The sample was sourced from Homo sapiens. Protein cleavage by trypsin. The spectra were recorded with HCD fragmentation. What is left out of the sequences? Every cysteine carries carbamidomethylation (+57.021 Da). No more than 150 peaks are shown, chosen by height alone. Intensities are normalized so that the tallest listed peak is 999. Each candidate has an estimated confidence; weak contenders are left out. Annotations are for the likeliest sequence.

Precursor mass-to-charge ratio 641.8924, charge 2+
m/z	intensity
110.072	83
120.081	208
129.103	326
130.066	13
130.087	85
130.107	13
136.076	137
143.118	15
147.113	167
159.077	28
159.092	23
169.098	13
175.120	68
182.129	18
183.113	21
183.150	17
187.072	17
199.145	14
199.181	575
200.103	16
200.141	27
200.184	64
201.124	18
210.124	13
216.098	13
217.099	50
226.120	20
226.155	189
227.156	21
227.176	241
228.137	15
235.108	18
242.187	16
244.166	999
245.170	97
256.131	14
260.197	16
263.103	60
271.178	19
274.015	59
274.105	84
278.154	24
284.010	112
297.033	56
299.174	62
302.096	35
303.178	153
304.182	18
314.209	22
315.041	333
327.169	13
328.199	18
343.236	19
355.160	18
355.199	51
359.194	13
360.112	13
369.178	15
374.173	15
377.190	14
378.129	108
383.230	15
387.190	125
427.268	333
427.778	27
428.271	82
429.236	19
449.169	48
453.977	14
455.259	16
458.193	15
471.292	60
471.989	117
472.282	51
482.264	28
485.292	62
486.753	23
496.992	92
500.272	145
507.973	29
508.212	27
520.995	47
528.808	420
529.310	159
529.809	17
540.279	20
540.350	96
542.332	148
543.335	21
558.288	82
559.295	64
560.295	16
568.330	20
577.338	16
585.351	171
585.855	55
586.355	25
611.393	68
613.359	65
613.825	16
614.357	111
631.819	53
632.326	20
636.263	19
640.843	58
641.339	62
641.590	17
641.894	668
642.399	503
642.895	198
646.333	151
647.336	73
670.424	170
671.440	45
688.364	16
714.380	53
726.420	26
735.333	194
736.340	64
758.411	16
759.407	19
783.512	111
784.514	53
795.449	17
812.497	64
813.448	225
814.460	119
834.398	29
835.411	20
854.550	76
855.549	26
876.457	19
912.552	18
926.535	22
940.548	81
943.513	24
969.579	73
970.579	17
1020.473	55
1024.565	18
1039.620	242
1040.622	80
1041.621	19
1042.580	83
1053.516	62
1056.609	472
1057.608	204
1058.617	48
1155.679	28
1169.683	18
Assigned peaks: y1 +K at 147.113; y2 +P at 244.166; y3 +V at 343.236; y5 +GA at 471.292; y6 +A at 542.332; y7 +K at 670.424; y8 +L at 783.512; y9 +A at 854.550; y9²⁺ at 427.778; y10 +D at 969.579; y10²⁺ at 485.292; y11 +S at 1056.609; y11²⁺ at 528.808; y12 +I at 1169.683; y12²⁺ at 585.351; b2 +LI at 227.176; b3 +S at 314.209; b4 +D at 429.236; b5 +A at 500.272; b6 +L at 613.359; b8 +KA at 812.497; b10 +GA at 940.548; b11 +V at 1039.620; y1-H2O at 129.103; y1-NH3 at 130.087; y2-H2O at 226.155; b5-H2O at 482.264; a2 at 199.181; a10 at 912.552; parent²⁺ at 641.894; int. DA-CO at 159.077; int. IS-H2O at 183.113; int. DA at 187.072; int. AGA at 200.103; int. KA at 200.141; int. IS at 201.124; int. GAV at 228.137; int. LK at 242.187; int. SDA at 274.105; int. AGAV at 299.174; int. KAGA at 328.199; int. ISDA at 387.190; y1-H2O iso1 at 130.107; a2 iso1 at 200.184; y2 iso1 at 245.170; y11²⁺ iso1 at 529.310; y11²⁺ iso2 at 529.809; y6 iso1 at 543.335; y12²⁺ iso1 at 585.855; y12²⁺ iso2 at 586.355; parent²⁺ iso1 at 642.399; parent²⁺ iso2 at 642.895; y8 iso1 at 784.514; y9 iso1 at 855.549; y10 iso1 at 970.579; b11 iso1 at 1040.622; b11 iso2 at 1041.621; y11 iso1 at 1057.608; y11 iso2 at 1058.617
Likeliest peptide: LISDALKAGAVPK
How sure: 99%
PTMs: none; Backbone bonds with an ion: 11 of 12; From protein: rRNA methyltransferase 3, mitochondrial (MRM3, Q9HC36); Location: 130-142; Organism: Homo sapiens; Observed mass: 1281.770 Da; Order taken from the database: G9-A10